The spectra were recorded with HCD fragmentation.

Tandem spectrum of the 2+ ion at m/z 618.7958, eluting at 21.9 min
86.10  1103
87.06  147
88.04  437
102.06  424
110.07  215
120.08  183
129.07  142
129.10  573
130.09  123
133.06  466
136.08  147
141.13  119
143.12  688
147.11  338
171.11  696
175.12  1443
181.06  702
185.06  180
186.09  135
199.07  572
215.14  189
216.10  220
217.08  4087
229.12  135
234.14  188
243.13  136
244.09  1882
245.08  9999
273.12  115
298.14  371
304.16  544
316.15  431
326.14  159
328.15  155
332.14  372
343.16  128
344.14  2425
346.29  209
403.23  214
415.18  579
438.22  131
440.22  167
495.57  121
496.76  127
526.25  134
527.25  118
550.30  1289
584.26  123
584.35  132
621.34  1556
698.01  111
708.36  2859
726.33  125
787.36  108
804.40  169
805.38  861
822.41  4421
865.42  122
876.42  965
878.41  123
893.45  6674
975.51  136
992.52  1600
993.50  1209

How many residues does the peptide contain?
It has 11 residues.

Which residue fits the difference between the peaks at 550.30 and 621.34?
The interval measures 71.04 and matches alanine (A), residue mass 71.04.

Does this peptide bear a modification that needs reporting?
Yes. Present: deamidation on Q2.

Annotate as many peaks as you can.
[(175.12, "y1"), (304.16, "y2"), (403.23, "y3"), (550.30, "y4"), (621.34, "y5"), (708.36, "y6"), (822.41, "y7"), (893.45, "y8"), (992.52, "y9"), (496.76, "y9^2"), (245.08, "b2"), (344.14, "b3"), (415.18, "b4"), (804.40, "y7-18"), (805.38, "y7-17"), (876.42, "y8-17"), (438.22, "y8-18^2"), (326.14, "b3-18"), (88.04, "a1"), (217.08, "a2"), (316.15, "a3"), (143.12, "int(VA-28)"), (171.11, "int(VA)"), (186.09, "int(AN)"), (229.12, "int(Q(deam)V)"), (273.12, "int(ANS)"), (87.06, "Imm-N"), (102.06, "Imm-E"), (120.08, "Imm-F")]

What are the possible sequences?
DQ(deam)VANSAFVER
How sure: almost certain

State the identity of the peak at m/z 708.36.
The peak at m/z 708.36 is assigned to y6, which represents the last 6 residues (SAFVER), charge 1+.